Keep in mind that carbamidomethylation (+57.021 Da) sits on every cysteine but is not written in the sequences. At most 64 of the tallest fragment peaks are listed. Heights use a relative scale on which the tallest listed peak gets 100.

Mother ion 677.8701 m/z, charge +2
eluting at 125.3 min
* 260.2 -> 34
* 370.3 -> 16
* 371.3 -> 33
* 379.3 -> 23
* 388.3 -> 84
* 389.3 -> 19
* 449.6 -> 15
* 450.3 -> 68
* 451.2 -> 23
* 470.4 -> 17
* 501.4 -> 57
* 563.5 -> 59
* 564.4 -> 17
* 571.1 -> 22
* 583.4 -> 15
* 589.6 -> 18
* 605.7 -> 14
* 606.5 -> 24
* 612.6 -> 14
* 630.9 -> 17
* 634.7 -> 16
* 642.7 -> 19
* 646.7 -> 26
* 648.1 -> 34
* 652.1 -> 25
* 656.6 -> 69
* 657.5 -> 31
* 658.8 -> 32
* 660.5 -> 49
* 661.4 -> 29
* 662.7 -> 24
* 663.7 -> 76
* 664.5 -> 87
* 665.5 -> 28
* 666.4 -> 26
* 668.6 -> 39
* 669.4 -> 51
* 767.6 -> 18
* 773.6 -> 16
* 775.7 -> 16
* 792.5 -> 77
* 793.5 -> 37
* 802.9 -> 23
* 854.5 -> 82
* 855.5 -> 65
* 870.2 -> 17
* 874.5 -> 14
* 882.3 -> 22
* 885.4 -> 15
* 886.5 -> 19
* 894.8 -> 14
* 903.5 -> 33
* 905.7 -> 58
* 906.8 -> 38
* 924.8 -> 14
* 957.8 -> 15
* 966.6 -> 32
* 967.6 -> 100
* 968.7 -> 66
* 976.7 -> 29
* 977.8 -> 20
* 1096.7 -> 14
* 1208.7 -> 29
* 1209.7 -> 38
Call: [Carbamyl]-TAYAIQYLQLK
Confidence in the match: fairly high
Modifications: carbamylation on the N-terminus
Error: -2.7 ppm
Matched intensity: 51%
Bonds covered: 8 of 10
Precursor neutral mass: 1353.726 Da
Residues the ladder does not order: T1-Y3
Peaks accounted for: 260.2 is y(2), 370.3 is y(3)-18, 379.3 is b(3), 388.3 is y(3), 389.3 is y(3) isotope, 450.3 is b(4), 451.2 is b(4) isotope, 501.4 is y(4), 563.5 is b(5), 564.4 is b(5) isotope, 664.5 is y(5), 665.5 is y(5) isotope, 669.4 is precursor-18^2, 792.5 is y(6), 793.5 is y(6) isotope, 854.5 is b(7), 905.7 is y(7), 906.8 is y(7) isotope, 967.6 is b(8), 968.7 is b(8) isotope, 976.7 is y(8), 977.8 is y(8) isotope, 1208.7 is b(10)

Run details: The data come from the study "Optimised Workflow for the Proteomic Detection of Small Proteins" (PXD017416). Source species: Bacillus subtilis subsp. subtilis str. 168. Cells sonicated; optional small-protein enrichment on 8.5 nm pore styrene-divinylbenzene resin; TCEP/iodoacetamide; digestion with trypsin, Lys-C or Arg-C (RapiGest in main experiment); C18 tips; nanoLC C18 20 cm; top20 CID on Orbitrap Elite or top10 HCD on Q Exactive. Conditions of this sample: strain: 168 trp+; material: cells; extract: Lys-C digest; method: LTQ Orbitrap Elite, CID. Protease for the digest: trypsin. Tandem mass spectra were obtained by CID. The fragment scans are low resolution (about ±0.5 m/z).